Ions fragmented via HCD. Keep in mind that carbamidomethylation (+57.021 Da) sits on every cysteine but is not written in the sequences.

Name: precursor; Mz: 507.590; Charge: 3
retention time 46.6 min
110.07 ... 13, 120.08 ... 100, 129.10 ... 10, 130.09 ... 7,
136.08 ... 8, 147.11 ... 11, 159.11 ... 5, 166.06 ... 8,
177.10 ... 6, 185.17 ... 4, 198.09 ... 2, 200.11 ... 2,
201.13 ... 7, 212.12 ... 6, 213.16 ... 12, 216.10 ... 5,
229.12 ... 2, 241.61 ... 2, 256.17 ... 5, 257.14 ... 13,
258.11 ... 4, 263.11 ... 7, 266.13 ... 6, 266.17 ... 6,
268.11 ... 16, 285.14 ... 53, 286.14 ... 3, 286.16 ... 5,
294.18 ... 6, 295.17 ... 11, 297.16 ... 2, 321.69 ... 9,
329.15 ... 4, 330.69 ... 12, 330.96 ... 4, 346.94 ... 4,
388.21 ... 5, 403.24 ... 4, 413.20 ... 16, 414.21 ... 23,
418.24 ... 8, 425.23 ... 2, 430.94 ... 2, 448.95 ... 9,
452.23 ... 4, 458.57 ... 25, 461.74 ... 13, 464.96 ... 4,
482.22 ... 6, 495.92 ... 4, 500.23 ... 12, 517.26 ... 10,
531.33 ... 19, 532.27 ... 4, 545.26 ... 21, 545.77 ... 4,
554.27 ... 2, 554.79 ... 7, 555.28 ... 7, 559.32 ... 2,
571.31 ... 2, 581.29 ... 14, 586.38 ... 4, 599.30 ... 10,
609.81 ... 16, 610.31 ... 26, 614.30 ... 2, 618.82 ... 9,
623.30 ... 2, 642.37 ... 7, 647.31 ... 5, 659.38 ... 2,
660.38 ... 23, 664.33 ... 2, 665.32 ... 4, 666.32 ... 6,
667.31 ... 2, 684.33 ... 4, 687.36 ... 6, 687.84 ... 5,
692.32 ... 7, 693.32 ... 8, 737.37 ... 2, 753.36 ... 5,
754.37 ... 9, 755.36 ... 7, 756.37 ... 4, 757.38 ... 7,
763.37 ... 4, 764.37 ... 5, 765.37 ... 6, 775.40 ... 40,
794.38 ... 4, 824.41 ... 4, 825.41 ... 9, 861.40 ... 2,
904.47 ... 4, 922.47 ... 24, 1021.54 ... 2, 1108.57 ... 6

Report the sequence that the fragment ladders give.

In neutral form, the 3+ precursor at m/z 507.590 has a mass of 1519.748 Da.

y series, reading in from the C-terminus, initial value water plus a proton (19.018):
y1 147.11: +128.09 = K
y3 418.24: +271.13 = maybe D + R; order not shown
y4 531.33: +113.09 = L/I
y5 660.38: +129.05 = E
y6 775.40: +115.02 = D
y7 922.47: +147.07 = F
y8 1021.54: +99.07 = V
y9 1108.57: +87.03 = S
Going from the last y ion to the whole peptide (MH+): 412.19 = a gap, not read here

b series, reading in from the N-terminus, initial value a proton (1.007):
b2 285.14: +284.13 = maybe F + H; order not shown
b3 413.20: +128.06 = Q
b4 500.23: +87.03 = S
b5 599.30: +99.07 = V
b7 861.40: +262.10 = maybe D + F, or M + M; order not shown

That gives {284.13}QSVFDEL{271.13}K; these steps do not settle the rest. L stands for leucine or isoleucine, which have the same mass.

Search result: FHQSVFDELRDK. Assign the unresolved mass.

- FH: calculated 284.127, observed 284.13
- RD: calculated 271.128, observed 271.13
Its calculated mass is 1519.742 Da, and the precursor gives 1519.748.

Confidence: very high, 99%
Annotation: 147.11 = y1 | 418.24 = y3 | 531.33 = y4 | 266.17 = y4(2+) | 660.38 = y5 | 330.69 = y5(2+) | 775.40 = y6 | 388.21 = y6(2+) | 922.47 = y7 | 461.74 = y7(2+) | 1021.54 = y8 | 1108.57 = y9 | 554.79 = y9(2+) | 618.82 = y10(2+) | 687.36 = y11(2+) | 458.57 = y11(3+) | 285.14 = b2 | 413.20 = b3 | 500.23 = b4 | 599.30 = b5 | 861.40 = b7 | 129.10 = y1-18 | 130.09 = y1-17 | 642.37 = y5-18 | 321.69 = y5-18(2+) | 904.47 = y7-18 | 609.81 = y10-18(2+) | 610.31 = y10-17(2+) | 482.22 = b4-18 | 241.61 = b4-18(2+) | 581.29 = b5-18 | 257.14 = a2 | 198.09 = int(QS-18) | 216.10 = int(QS) | 263.11 = int(FD) | 266.13 = int(HQ) | 452.23 = int(HQSV) | 110.07 = imm(H) | 120.08 = imm(F)